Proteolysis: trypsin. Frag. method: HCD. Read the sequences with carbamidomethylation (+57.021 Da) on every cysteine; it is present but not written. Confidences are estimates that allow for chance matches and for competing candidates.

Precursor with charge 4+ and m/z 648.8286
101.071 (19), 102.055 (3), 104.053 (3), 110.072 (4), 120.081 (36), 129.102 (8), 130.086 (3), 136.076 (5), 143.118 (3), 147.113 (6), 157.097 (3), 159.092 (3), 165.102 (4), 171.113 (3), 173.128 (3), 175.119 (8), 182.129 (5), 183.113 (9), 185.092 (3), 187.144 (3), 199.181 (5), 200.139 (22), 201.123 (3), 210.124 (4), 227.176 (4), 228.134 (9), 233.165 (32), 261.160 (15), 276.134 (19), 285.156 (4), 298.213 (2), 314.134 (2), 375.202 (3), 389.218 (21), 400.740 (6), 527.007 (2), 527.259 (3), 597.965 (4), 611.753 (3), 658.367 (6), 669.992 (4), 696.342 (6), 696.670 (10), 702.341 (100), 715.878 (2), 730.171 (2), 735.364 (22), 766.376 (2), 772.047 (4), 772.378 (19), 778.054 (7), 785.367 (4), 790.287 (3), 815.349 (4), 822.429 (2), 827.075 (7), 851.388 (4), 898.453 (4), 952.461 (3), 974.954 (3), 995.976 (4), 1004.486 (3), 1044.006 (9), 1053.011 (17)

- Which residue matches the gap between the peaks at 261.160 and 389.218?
  Gap of 128.058 observed, consistent with residue mass 128.059 for glutamine (Q).

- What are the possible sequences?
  {"IFQVPSEMTEDIMRDRIEQVR": "99%"}

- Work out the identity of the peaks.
  m/z 175.119: y1
m/z 400.740: y6++
m/z 658.367: y10++
m/z 715.878: y11++
m/z 597.965: y14+++
m/z 1004.486: y16++
m/z 669.992: y16+++
m/z 1053.011: y17++
m/z 702.341: y17+++
m/z 735.364: y18+++
m/z 778.054: y19+++
m/z 827.075: y20+++
m/z 261.160: b2
m/z 389.218: b3
m/z 952.461: y15-NH3++
m/z 995.976: y16-NH3++
m/z 1044.006: y17-H2O++
m/z 233.165: a2
m/z 157.097: int. PS-CO
m/z 185.092: int. PS
m/z 200.139: int. QV-CO
m/z 228.134: int. QV
m/z 276.134: int. FQ
m/z 314.134: int. PSE
m/z 375.202: int. FQV
m/z 101.071: imm Q
m/z 102.055: imm E
m/z 104.053: imm M
m/z 120.081: imm F